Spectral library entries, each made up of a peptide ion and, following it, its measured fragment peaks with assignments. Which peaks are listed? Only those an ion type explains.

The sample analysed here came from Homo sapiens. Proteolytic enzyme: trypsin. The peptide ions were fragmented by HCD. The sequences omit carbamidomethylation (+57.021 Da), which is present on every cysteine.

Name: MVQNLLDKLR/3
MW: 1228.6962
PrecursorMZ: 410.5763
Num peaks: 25
101.072 11 Imm-Q
104.054 66 Imm-M
175.120 22 y1+
200.141 10 y3-NH3++
203.123 100 a2+
228.136 17 VQ internal
231.118 12 b2+
243.111 14 QN internal
288.204 13 y2+
322.710 5 y5++
356.195 5 QNL internal
416.301 35 y3+
436.276 10 y7++
473.222 4 b4+
491.300 49 y8-H2O++
491.795 83 y8-NH3++
500.301 22 y8++
514.304 6 y4-NH3+
531.330 57 y4+
549.839 28 y9++
586.306 4 b5+
644.414 50 y5+
757.498 25 y6+
854.512 6 y7-NH3+
871.542 46 y7+
Estimated confidence: 0.99

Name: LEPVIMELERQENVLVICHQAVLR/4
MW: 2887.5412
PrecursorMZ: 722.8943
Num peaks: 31
213.160 5 VI internal
215.139 68 a2+
243.134 45 b2+
288.203 5 y2+
310.212 21 PVI internal
362.217 9 y6++
439.256 5 b4+
442.232 10 y7++
458.309 12 y4+
498.775 15 y8++
548.309 12 y9++
570.297 6 PVIME internal
586.367 20 y5+
604.850 10 y10++
662.361 69 y22++++
662.612 96 y22++++ iso1
662.862 85 y22++++ iso2
693.050 7 y17+++
693.383 12 y17+++ iso1
736.064 17 y18+++
779.744 41 y19+++
812.431 8 b7+
817.439 100 y20+++
850.463 22 y21+++
882.813 86 y22+++
996.542 47 y8+
1095.611 30 y9+
1103.593 6 y18++
1169.112 12 y19++
1208.694 13 y10+
1225.652 14 y20++
Estimated confidence: 0.99

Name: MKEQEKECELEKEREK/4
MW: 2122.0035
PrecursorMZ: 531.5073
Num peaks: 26
101.071 2 Imm-Q
102.055 12 Imm-E
104.053 24 Imm-M
129.102 100 y1-H2O+
130.086 5 y1-NH3+
147.112 6 y1+
258.144 4 y2-H2O+
260.142 4 b2+
345.200 3 y5++
432.255 3 y3+
466.263 4 y7++
515.247 3 KEQE internal
527.252 4 p-NH3++++
527.504 3 p-NH3++++ iso1
561.298 8 y4+
610.800 5 y9++
621.962 10 y14+++
664.660 22 y15+++
666.314 4 y10-H2O++
675.321 6 y10++
689.392 6 y5+
739.367 4 y11++
803.886 4 y12++
818.435 5 y6+
859.412 2 y13-NH3++
932.437 4 y14++
Estimated confidence: 0.99